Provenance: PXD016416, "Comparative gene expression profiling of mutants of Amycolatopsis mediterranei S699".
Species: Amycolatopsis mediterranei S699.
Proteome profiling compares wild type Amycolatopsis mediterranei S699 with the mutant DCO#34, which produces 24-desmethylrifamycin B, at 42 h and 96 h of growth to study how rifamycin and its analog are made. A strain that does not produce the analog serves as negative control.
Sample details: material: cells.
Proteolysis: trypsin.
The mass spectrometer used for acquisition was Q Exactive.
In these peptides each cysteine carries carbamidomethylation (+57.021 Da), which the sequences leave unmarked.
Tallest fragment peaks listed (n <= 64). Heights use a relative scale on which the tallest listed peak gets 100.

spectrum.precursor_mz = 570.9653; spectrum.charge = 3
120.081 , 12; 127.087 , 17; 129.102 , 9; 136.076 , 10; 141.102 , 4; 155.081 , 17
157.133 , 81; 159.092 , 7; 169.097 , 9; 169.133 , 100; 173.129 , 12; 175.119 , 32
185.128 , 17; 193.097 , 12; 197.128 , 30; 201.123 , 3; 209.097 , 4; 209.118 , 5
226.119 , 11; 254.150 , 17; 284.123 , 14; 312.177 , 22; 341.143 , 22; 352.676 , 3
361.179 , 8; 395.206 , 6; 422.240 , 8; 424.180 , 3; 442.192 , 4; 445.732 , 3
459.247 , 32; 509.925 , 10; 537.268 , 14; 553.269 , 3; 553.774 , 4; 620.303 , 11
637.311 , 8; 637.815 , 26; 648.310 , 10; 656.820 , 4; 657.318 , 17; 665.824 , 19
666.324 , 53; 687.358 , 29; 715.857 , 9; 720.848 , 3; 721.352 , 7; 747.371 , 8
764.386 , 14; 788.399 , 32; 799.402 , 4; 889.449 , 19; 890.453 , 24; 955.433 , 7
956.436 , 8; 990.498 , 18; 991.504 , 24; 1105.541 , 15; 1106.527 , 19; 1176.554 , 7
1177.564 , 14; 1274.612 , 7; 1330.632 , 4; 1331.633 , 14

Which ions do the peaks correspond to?
* 175.119 = y1 +R
* 312.177 = y2 +H
* 459.247 = y3 +F
* 687.358 = y5 +DL
* 788.399 = y6 +T
* 889.449 = y7 +T
* 990.498 = y8 +T
* 1105.541 = y9 +D
* 553.269 = y9 2+
* 1176.554 = y10 +A
* 637.311 = y11 2+ +P
* 1330.632 = y12 +G
* 665.824 = y12 2+
* 185.128 = b2 +AI
* 656.820 = y12-H2O 2+
* 657.318 = y12-NH3 2+
* 157.133 = a2
* 226.119 = internal GPA
* 254.150 = internal PVG
* 284.123 = internal PAD
* 341.143 = internal GPAD
* 422.240 = internal PVGPA
* 537.268 = internal PVGPAD
* 120.081 = imm F
* 553.774 = y9 2+ 13C

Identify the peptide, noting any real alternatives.
AIPVGPADTTTDLFHR (confidence 99%)

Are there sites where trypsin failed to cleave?
Zero.

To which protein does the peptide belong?
Methionyl-tRNA formyltransferase (RAM_25660, A0A9R0NZR5), residues 151 to 166.